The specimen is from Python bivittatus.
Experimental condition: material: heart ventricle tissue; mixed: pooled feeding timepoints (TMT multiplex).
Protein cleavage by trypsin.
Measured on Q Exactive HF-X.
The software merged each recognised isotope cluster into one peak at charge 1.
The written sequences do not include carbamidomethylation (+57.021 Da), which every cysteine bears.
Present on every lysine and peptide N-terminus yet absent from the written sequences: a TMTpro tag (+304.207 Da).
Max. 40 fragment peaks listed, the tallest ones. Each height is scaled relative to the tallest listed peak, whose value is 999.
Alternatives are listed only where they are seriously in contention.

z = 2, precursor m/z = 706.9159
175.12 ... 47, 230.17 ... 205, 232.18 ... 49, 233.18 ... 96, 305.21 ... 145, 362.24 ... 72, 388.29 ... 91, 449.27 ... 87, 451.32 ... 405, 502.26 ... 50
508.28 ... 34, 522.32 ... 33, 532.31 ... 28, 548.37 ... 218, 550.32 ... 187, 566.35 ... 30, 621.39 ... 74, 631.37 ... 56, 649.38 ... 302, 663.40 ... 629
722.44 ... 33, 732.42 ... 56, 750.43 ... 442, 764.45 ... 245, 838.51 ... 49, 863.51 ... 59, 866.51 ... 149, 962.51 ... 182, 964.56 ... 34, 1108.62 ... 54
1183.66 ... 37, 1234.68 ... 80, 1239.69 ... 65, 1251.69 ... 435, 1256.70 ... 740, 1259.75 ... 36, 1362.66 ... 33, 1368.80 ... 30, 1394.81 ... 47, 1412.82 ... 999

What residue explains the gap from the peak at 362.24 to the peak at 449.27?
Subtraction gives 87.03, which matches the residue mass of serine (S) (87.03).

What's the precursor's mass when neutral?
(m/z − 1.00728) × 2 = 1411.817 Da.

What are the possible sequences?
GSTVTPDK
Confidence: confident
Runners-up: none found

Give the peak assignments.
305.21 whole tag; 362.24 b1; 449.27 b2; 451.32 y1; 522.32 a3; 532.31 b3-H2O; 550.32 b3; 566.35 y2; 621.39 a4; 631.37 b4-H2O; 649.38 b4; 663.40 y3; 722.44 a5; 732.42 b5-H2O; 750.43 b5; 764.45 y4; 863.51 y5; 962.51 b7; 964.56 y6; 1412.82 prec

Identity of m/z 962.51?
The m/z 962.51 peak is b7, meaning the first 7 residues (GSTVTPD), charge 1+.